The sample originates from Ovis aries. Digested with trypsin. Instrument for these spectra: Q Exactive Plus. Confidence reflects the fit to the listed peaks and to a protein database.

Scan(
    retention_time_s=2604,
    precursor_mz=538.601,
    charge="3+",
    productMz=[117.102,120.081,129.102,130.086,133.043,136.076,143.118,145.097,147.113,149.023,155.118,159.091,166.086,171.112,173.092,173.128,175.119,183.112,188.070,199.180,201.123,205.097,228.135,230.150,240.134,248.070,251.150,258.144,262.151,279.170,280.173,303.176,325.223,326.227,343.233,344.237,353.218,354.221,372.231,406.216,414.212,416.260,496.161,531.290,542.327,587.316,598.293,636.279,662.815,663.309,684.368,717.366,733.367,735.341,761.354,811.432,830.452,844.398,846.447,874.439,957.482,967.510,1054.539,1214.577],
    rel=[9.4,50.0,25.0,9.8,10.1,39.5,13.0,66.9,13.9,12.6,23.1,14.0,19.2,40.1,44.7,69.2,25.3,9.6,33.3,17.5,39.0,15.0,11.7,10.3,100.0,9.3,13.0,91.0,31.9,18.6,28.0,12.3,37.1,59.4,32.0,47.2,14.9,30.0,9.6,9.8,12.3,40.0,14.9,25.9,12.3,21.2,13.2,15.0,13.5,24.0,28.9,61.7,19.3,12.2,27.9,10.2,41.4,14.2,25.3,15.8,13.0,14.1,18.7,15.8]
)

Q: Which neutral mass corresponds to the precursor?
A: A neutral mass of 1612.781 Da follows from (m/z − 1.00728) × 3.

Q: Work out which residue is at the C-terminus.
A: Arginine, i.e. R.

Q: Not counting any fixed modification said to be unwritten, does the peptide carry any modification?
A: Yes. To report: carbamidomethylation on C5.

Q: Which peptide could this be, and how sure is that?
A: TAVQC(cam)SHLWDIAGR
Match confidence: very strong
Lower-ranked matches: nothing close

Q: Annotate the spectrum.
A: 175.119 [y1], 303.176 [y3], 416.260 [y4], 531.290 [y5], 717.366 [y6], 830.452 [y7], 967.510 [y8], 1054.539 [y9], 1214.577 [y10], 173.092 [b2], 662.815 [y11-18^2], 663.309 [y11-17^2], 145.097 [a2], 133.043 [C(cam) immonium], 159.091 [W immonium]

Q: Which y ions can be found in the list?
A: y1, y3, y4, y5, y6, y7, y8, y9 and y10.

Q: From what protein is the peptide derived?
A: Coiled-coil domain-containing protein 183 (JEQ12_013375, A0A836AJH0), residues 389 to 402; it is shared, with other genes numbering 1.